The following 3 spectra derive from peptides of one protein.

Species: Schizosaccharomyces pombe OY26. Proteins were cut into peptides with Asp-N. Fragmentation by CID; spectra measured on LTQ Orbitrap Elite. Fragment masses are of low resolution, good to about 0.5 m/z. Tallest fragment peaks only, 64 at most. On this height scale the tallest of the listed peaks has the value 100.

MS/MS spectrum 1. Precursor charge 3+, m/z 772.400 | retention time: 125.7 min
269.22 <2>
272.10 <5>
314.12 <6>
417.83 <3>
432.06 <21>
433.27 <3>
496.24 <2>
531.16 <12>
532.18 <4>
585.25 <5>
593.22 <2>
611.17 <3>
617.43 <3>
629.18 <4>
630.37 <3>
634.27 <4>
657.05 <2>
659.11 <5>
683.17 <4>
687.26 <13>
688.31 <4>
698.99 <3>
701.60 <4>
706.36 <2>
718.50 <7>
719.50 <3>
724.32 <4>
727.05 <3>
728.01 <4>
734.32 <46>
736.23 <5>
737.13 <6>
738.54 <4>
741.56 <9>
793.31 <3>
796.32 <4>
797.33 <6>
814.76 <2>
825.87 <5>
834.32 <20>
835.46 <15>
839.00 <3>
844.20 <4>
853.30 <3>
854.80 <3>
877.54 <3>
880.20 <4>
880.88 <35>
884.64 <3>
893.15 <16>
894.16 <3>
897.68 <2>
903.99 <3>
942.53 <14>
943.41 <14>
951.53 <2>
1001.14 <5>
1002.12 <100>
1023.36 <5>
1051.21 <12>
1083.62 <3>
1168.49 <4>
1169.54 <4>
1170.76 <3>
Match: DVVPLSLGVAMEGNVFGVVC(cam)PR (confidence 99%)
Explained peaks:
| m/z | ion |
|---|---|
| 272.10 | y2+ |
| 432.06 | y3+ |
| 531.16 | y4+ |
| 687.26 | y6+ |
| 834.32 | y7+ |
| 796.32 | y15++ |
| 1051.21 | y20++ |
| 314.12 | b3+ |
| 611.17 | b6+ |
| 724.32 | b7+ |
| 951.53 | b10+ |
| 741.56 | b15++ |
| 893.15 | b18++ |
| 942.53 | b19++ |
| 593.22 | b6-H2O+ |
| 706.36 | b7-H2O+ |
| 532.18 | y4+ iso1 |
| 688.31 | y6+ iso1 |

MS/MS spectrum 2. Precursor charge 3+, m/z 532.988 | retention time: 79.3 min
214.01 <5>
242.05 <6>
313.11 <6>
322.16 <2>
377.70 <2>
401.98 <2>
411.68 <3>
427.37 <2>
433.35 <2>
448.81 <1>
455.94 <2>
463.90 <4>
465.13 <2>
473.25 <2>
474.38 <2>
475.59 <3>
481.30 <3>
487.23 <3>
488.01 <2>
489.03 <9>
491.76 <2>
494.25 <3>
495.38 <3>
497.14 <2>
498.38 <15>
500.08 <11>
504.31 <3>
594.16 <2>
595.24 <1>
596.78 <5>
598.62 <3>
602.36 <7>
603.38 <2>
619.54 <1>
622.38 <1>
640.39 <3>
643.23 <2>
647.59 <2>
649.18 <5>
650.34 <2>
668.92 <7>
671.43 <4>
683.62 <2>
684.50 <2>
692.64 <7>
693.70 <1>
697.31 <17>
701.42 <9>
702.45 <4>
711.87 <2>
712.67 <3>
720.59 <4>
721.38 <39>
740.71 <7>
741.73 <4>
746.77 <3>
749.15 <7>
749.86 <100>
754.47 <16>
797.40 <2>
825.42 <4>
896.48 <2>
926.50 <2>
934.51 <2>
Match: VGGSTRIPKVQRLVS (confidence 99%)
Explained peaks:
| m/z | ion |
|---|---|
| 602.36 | y5+ |
| 701.42 | y6+ |
| 463.90 | y8++ |
| 598.62 | y10++ |
| 649.18 | y11++ |
| 692.64 | y12++ |
| 721.38 | y13++ |
| 749.86 | y14++ |
| 500.08 | y14+++ |
| 214.01 | b3+ |
| 671.43 | b7+ |
| 498.38 | b10++ |
| 697.31 | b13++ |
| 603.38 | y5+ iso1 |
| 702.45 | y6+ iso1 |

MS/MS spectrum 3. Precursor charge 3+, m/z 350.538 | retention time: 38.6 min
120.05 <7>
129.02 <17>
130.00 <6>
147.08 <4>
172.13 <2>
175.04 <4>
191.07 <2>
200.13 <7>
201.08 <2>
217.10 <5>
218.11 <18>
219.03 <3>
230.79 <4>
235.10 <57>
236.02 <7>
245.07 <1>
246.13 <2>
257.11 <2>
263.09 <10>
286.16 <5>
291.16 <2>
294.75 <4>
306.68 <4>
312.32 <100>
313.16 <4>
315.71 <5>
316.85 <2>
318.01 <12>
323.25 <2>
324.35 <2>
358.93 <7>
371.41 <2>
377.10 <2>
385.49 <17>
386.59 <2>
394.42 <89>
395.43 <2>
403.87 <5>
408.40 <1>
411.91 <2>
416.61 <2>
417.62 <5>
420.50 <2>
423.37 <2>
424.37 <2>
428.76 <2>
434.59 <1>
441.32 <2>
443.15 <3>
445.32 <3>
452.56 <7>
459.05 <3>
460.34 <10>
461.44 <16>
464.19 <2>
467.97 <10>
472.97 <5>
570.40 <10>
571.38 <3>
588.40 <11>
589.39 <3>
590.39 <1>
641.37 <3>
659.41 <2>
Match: DFAKKLEAK (confidence 99%)
Explained peaks:
| m/z | ion |
|---|---|
| 147.08 | y1+ |
| 218.11 | y2+ |
| 460.34 | y4+ |
| 230.79 | y4++ |
| 588.40 | y5+ |
| 294.75 | y5++ |
| 358.93 | y6++ |
| 394.42 | y7++ |
| 467.97 | y8++ |
| 312.32 | y8+++ |
| 263.09 | b2+ |
| 129.02 | y1-H2O+ |
| 570.40 | y5-H2O+ |
| 385.49 | y7-H2O++ |
| 235.10 | a2+ |
| 120.05 | imm. F |
| 571.38 | y5-H2O+ iso1 |
| 589.39 | y5+ iso1 |

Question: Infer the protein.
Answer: Ribosome-associated molecular chaperone sks2 (sks2, Q10284).

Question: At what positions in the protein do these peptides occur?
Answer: VGGSTRIPKVQRLVS (339-353), DVVPLSLGVAMEGNVFGVVCPR (398-419), DFAKKLEAK (534-542).

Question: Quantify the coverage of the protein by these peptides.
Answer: Sequence coverage: 46/613 residues, 8%.